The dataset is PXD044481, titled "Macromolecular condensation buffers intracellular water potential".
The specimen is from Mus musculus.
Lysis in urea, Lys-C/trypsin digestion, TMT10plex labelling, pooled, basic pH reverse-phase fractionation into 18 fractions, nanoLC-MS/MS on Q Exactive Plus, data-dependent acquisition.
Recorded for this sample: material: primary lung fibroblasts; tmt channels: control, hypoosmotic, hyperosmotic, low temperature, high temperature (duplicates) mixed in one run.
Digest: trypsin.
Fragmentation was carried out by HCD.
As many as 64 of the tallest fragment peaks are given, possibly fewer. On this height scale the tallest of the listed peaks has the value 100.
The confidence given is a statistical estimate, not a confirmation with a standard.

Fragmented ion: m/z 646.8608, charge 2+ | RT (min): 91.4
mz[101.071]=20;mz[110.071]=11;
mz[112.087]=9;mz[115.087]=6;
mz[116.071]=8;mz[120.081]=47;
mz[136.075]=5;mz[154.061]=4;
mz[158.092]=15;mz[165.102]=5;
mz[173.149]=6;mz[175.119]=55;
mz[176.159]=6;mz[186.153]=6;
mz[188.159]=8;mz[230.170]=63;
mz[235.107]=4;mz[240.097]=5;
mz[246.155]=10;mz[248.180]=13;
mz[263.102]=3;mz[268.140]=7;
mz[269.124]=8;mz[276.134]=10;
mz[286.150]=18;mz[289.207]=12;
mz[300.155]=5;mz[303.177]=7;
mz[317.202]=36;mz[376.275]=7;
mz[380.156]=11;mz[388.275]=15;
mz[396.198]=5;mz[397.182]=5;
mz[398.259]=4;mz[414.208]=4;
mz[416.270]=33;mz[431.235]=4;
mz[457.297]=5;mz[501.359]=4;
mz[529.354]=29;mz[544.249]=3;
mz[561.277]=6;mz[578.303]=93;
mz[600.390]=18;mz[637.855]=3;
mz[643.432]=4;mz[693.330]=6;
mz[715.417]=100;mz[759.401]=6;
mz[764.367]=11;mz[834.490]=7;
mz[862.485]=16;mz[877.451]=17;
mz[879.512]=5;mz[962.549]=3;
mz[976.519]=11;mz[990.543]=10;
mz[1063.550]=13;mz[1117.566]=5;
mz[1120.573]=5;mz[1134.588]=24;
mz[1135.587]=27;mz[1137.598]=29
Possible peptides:
#1 (tmt)-SVLADFQQR [99%]
PTMs: a TMT 6/10/11-plex tag on the N-terminus; Calculated mass: 1291.7087 Da; Precursor mass error: -1.3 ppm; Backbone bonds with an ion: 8 of 8; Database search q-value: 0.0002; From protein: Cartilage-associated protein (Crtap, Q9CYD3); Location: 136-144; Taxon: Mus musculus; Measured neutral mass: 1291.707 Da
Matched peaks:
101.071 imm(Q)
112.087 imm(R-NH3)
120.081 imm(F)
158.092 y1-NH3
175.119 y1
230.170 intact tag
235.107 int(DF-CO)
263.102 int(DF)
276.134 int(FQ)
286.150 y2-NH3
289.207 a1
300.155 int(LAD)
303.177 y2
317.202 b1
388.275 a2
398.259 b2-H2O
414.208 y3-NH3
416.270 b2
431.235 y3
501.359 a3
529.354 b3
561.277 y4-NH3
578.303 y4
600.390 b4
637.855 precursor-H2O^2+
693.330 y5
715.417 b5
764.367 y6
834.490 a6
862.485 b6
877.451 y7
962.549 a7
976.519 y8
990.543 b7